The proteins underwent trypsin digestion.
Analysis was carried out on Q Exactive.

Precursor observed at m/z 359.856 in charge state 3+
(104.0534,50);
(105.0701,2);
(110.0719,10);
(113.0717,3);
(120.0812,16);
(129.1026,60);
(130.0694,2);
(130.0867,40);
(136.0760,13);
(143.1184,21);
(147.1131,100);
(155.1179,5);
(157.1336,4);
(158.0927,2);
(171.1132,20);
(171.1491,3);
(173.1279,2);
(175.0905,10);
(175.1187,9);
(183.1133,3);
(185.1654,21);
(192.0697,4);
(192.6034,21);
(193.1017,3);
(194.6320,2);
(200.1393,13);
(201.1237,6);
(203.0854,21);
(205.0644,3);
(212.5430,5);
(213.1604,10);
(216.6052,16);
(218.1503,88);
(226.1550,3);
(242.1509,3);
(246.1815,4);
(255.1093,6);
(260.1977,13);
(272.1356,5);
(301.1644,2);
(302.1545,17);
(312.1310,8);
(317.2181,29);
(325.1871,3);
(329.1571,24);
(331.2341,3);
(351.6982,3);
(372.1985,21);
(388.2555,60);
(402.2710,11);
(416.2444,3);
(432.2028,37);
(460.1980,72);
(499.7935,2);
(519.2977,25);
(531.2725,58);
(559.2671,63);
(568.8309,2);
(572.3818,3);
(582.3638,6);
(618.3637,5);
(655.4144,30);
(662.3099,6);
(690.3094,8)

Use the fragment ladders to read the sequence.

The precursor ion (m/z 359.856, charge 3+) has a neutral mass of 1076.546 Da.

y ladder (C-terminus first), start = water + proton (19.018):
y1 147.1131: +128.0953 = K
y2 218.1503: +71.0372 = A
y3 317.2181: +99.0678 = V
y4 388.2555: +71.0374 = A
y5 519.2977: +131.0422 = M
y6 618.3637: +99.0660 = V
Remainder from the last y ion to MH+: 459.19 = a gap (residues unknown)

The b ions, taken from the N-terminus, build up from a proton (1.007):
b2 272.1356: +271.1283 = a gap that could be D + R
b3 329.1571: +57.0215 = G
b4 460.1980: +131.0409 = M
b5 559.2671: +99.0691 = V
b6 690.3094: +131.0423 = M

Result: [gap 271.1283]GMVMAVAK, incomplete where a mass is shown.

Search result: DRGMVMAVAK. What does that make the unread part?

DR accounts for the 271.1283 gap (calc. 271.128).
Whole peptide: calculated 1076.547 Da, measured 1076.546.

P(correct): 99%
Peak assignments:
  104.0534 imm(M)
  129.1026 y1-H2O
  130.0867 y1-NH3
  143.1184 internal AV-CO
  147.1131 y1
  171.1132 internal AV
  175.0905 internal MA-CO
  194.6320 y4 2+
  200.1393 y2-H2O
  201.1237 y2-NH3
  203.0854 internal MA
  218.1503 y2
  242.1509 internal AVA
  255.1093 b2-NH3
  272.1356 b2
  301.1644 a3
  302.1545 internal VMA
  312.1310 b3-NH3
  317.2181 y3
  329.1571 b3
  388.2555 y4
  432.2028 a4
  460.1980 b4
  519.2977 y5
  531.2725 a5
  559.2671 b5
  618.3637 y6
  662.3099 a6
  690.3094 b6